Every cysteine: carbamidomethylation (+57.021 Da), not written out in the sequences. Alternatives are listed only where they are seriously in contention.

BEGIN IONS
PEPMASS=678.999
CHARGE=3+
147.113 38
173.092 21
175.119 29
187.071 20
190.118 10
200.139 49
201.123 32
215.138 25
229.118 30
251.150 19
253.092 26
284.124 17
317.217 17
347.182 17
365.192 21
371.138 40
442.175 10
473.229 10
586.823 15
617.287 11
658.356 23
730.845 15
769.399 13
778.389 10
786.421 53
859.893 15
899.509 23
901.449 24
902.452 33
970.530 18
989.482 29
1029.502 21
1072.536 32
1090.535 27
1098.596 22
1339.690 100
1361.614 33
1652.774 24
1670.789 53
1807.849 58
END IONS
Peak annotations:
y1 +K 147.113
y3 +AV 317.217
y8 902.452
y9 +S 989.482
y10 +T 1090.535
y15^2+ 778.389
y16 +D 1670.789
y17 +H 1807.849
b3 +NLH 365.192
b9^2+ 473.229
b13 1361.614
b14^2+ +V 730.845
b16^2+ +EE 859.893
y16-H2O 1652.774
b3-H2O 347.182
a2 200.139
internal DA 187.071
internal LS 201.123
internal VE 229.118
internal LH 251.150
internal HD 253.092
Candidate peptides: {"NLHDALSGHTSNNVEEAVK": "99%"}
Modified residues: none | Chemical formula: C84H135N27O32 | Theoretical neutral mass: 2033.9766 Da | Cleavages seen: 10 of 18 | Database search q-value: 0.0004 | Order not shown by the fragments: N1-L2, A5-H9, A17-V18

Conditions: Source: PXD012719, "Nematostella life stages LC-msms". Species of origin: Nematostella vectensis. Digestion protease: trypsin. The experiment used Q Exactive as its mass spectrometer. Fragments with a clear isotope pattern were recalculated as singly charged ions.